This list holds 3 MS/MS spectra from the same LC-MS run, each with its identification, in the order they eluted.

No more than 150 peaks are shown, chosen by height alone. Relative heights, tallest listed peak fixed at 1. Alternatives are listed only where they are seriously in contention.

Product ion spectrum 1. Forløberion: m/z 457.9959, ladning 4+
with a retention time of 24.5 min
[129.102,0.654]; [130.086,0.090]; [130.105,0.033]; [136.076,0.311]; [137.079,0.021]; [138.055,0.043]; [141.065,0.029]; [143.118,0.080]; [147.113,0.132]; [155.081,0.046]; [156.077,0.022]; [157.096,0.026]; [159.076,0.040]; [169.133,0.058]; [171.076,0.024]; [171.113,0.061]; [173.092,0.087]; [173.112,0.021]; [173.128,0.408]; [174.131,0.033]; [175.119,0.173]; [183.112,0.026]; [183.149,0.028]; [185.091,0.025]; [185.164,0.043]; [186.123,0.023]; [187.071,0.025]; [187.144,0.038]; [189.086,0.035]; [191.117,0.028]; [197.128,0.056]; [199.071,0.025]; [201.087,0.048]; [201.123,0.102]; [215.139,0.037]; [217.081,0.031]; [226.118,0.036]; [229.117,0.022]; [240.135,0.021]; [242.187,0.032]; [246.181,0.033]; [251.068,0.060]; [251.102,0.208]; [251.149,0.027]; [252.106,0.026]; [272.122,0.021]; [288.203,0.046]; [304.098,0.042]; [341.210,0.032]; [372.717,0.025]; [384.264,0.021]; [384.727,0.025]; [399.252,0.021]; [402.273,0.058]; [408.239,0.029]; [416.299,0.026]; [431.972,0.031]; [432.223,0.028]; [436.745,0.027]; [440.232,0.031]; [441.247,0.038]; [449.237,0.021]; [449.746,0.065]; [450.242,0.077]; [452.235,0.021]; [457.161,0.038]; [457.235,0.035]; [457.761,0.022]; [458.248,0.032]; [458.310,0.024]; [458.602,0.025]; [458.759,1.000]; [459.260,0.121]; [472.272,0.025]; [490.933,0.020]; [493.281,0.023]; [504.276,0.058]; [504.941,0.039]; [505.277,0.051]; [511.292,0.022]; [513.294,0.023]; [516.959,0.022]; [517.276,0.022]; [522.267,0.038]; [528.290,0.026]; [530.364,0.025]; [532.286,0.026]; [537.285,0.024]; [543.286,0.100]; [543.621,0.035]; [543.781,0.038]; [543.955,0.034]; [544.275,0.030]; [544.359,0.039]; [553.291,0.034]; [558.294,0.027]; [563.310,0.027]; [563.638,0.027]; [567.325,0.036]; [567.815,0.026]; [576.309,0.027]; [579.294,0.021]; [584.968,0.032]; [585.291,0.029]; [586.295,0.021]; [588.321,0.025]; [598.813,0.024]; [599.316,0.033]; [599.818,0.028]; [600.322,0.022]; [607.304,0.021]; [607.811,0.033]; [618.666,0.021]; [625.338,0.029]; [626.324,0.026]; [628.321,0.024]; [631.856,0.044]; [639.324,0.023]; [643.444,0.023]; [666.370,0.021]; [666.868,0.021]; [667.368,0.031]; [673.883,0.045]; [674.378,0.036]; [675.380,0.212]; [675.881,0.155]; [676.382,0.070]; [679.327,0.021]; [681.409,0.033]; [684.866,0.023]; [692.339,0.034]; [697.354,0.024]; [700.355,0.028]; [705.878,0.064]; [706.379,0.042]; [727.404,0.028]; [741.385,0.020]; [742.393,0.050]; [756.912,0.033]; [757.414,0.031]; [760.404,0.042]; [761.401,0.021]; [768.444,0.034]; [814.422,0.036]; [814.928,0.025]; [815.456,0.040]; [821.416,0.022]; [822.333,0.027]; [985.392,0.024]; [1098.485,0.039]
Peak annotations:
| m/z | ion |
|---|---|
| 129.102 | y1-18 |
| 130.086 | y1-17 |
| 130.105 | y1-18+i |
| 136.076 | imm. Y |
| 137.079 | imm. Y+i |
| 147.113 | y1 |
| 173.128 | y3^2 |
| 183.112 | b2-18 |
| 201.123 | b2 |
| 246.181 | y2 |
| 402.273 | y4 |
| 504.941 | y13^3 |
| 505.277 | y13^3+i |
| 530.364 | y5 |
| 543.286 | y14^3 |
| 543.621 | y14^3+i |
| 543.955 | y14^3+2i |
| 631.856 | y11^2 |
| 643.444 | y6 |
| 666.370 | y12-18^2 |
| 666.868 | y12-18^2+i |
| 667.368 | y12-18^2+2i |
| 675.380 | y12^2 |
| 675.881 | y12^2+i |
| 676.382 | y12^2+2i |
| 756.912 | y13^2 |
| 757.414 | y13^2+i |
| 814.422 | y14^2 |
| 814.928 | y14^2+i |
Potential peptides:
1. SLDYSERNGYLKGVVK via the M+1 peak: 99%
Monoisotopic mass: 1826.9527 Da
Matched intensity: 35%

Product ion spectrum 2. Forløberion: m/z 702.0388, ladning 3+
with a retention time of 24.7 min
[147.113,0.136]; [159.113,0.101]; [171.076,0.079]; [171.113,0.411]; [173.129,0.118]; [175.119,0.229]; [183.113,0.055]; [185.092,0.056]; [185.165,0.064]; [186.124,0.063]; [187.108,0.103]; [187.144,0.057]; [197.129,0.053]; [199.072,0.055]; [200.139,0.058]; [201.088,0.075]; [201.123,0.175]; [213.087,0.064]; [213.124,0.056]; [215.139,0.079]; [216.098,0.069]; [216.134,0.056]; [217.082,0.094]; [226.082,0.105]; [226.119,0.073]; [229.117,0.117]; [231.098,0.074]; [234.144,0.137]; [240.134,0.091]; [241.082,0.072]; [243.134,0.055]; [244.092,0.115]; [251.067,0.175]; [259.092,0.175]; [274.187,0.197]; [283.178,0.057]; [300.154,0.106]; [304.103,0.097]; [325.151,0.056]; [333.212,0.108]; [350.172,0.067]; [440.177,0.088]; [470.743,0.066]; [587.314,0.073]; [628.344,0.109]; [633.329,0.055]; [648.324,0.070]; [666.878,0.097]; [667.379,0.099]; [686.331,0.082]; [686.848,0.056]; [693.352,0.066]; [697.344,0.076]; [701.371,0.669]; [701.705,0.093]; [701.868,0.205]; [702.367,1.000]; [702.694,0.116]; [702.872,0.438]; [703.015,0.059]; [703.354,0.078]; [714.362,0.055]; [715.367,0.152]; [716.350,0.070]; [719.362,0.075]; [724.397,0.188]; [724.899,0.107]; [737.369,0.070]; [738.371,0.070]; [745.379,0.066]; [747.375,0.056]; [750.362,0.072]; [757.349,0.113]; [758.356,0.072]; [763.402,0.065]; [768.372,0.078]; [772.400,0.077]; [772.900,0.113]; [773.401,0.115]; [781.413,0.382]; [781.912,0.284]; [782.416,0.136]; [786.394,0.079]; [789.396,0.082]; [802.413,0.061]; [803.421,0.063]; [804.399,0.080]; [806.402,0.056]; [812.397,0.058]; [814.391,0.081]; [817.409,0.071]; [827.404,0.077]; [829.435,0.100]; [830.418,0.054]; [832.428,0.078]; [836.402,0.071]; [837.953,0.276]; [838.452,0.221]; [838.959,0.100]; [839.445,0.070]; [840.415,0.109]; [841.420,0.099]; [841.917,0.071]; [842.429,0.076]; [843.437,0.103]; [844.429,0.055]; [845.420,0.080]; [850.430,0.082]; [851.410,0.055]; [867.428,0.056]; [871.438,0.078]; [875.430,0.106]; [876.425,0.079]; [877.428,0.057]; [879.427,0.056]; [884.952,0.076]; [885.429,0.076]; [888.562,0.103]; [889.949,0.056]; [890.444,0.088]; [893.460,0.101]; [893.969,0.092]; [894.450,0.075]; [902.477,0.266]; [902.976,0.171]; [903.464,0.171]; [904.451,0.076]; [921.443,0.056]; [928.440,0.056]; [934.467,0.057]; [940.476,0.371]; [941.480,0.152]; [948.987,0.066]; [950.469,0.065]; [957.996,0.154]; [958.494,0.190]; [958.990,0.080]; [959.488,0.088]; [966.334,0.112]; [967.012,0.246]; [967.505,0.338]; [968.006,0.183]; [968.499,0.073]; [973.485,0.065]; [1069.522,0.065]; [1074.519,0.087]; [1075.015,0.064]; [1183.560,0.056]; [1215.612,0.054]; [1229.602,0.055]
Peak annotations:
| m/z | ion |
|---|---|
| 147.113 | y1 |
| 171.113 | b2 |
| 216.134 | y2-18 |
| 234.144 | y2 |
| 300.154 | b3 |
| 333.212 | y3 |
| 666.878 | y12^2 |
| 667.379 | y12^2+i |
| 701.705 | parent^3 |
| 724.397 | y13^2 |
| 724.899 | y13^2+i |
| 772.400 | y14-18^2 |
| 772.900 | y14-17^2 |
| 773.401 | y14-17^2+i |
| 781.413 | y14^2 |
| 781.912 | y14^2+i |
| 782.416 | y14^2+2i |
| 829.435 | y15-17^2 |
| 837.953 | y15^2 |
| 838.452 | y15^2+i |
| 838.959 | y15^2+2i |
| 888.562 | y8 |
| 893.460 | y16-18^2 |
| 893.969 | y16-18^2+i |
| 902.477 | y16^2 |
| 902.976 | y16^2+i |
| 957.996 | y17-18^2 |
| 958.494 | y17-18^2+i |
| 958.990 | y17-18^2+2i |
| 959.488 | y17-18^2+3i |
Potential peptides:
1. AVEELNDTDLDGRTIKVSK via the M+1 peak: 99%
Monoisotopic mass: 2102.0855 Da
Matched intensity: 27%

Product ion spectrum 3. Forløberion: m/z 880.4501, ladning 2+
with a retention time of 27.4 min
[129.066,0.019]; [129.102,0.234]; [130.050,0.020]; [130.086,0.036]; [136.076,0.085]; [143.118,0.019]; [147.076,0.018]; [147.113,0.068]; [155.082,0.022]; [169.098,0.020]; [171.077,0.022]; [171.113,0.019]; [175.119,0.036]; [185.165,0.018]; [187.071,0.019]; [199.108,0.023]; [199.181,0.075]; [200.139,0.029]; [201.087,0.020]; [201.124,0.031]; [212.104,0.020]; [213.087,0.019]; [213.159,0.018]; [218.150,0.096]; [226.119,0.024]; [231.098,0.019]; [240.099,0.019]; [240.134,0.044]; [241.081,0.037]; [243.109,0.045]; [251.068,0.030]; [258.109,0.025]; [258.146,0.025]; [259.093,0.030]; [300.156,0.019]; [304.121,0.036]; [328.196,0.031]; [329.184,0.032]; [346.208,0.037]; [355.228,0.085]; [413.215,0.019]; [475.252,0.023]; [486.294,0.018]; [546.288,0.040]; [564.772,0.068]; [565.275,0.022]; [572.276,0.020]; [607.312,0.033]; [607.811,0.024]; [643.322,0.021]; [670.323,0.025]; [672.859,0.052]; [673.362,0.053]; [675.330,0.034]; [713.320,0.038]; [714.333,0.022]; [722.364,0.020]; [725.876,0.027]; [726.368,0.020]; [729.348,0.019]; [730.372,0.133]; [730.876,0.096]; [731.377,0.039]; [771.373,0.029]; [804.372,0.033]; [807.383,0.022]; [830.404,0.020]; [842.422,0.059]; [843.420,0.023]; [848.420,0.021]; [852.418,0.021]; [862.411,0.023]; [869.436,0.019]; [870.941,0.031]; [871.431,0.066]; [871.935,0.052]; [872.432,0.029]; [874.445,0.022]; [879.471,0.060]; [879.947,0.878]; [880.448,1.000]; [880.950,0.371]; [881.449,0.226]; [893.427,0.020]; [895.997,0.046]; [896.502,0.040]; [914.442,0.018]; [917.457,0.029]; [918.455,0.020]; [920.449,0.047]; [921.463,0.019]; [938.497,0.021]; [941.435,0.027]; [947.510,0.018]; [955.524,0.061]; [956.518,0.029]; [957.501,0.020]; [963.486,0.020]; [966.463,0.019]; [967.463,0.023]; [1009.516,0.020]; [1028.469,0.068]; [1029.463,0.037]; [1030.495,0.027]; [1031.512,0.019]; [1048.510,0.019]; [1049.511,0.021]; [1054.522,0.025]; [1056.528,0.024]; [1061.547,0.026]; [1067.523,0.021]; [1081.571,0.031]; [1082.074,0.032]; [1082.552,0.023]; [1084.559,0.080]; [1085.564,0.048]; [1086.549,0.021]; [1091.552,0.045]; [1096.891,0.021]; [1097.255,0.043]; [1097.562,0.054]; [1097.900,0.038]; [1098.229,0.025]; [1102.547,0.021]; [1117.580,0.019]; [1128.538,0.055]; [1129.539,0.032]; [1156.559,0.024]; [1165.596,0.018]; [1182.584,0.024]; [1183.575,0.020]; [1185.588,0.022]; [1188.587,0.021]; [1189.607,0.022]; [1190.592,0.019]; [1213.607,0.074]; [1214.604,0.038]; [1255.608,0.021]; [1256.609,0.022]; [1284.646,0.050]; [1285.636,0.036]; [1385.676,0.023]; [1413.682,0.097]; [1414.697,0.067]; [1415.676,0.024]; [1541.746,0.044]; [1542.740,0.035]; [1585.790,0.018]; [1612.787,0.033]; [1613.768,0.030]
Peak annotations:
| m/z | ion |
|---|---|
| 129.102 | y1-18 |
| 130.086 | y1-17 |
| 147.113 | y1 |
| 200.139 | y2-18 |
| 201.124 | y2-17 |
| 218.150 | y2 |
| 300.156 | b3 |
| 328.196 | y3-18 |
| 329.184 | y3-17 |
| 346.208 | y3 |
| 475.252 | y4 |
| 546.288 | y5 |
| 607.312 | b11^2 |
| 607.811 | b11^2+i |
| 672.859 | y12^2 |
| 673.362 | y12^2+i |
| 675.330 | y6 |
| 729.348 | b7 |
| 730.372 | y13^2 |
| 730.876 | y13^2+i |
| 731.377 | y13^2+2i |
| 771.373 | b14^2 |
| 804.372 | y7 |
| 870.941 | parent-18^2 |
| 871.431 | parent-17^2 |
| 871.935 | parent-17^2+i |
| 872.432 | parent-17^2+2i |
| 879.947 | parent^2 |
| 880.448 | parent^2+i |
| 880.950 | parent^2+2i |
| 881.449 | parent^2+3i |
| 917.457 | y8 |
| 918.455 | y8+i |
| 938.497 | b9-17 |
| 955.524 | b9 |
| 1084.559 | b10 |
| 1085.564 | b10+i |
| 1213.607 | b11 |
| 1214.604 | b11+i |
| 1284.646 | b12 |
| 1413.682 | b13 |
| 1414.697 | b13+i |
| 1541.746 | b14 |
| 1542.740 | b14+i |
| 1612.787 | b15 |
Potential peptides:
1. LADDRSALLEEAEQAK via the M+1 peak: 99%
Monoisotopic mass: 1757.8796 Da
Matched intensity: 61%

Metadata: The biological source of the sample is Pocillopora acuta. Experimental condition: material: whole larvae (pool of 10); time: planula larva. Peptides were generated by digestion with trypsin. Spectra were acquired by HCD fragmentation; the instrument was Q Exactive HF.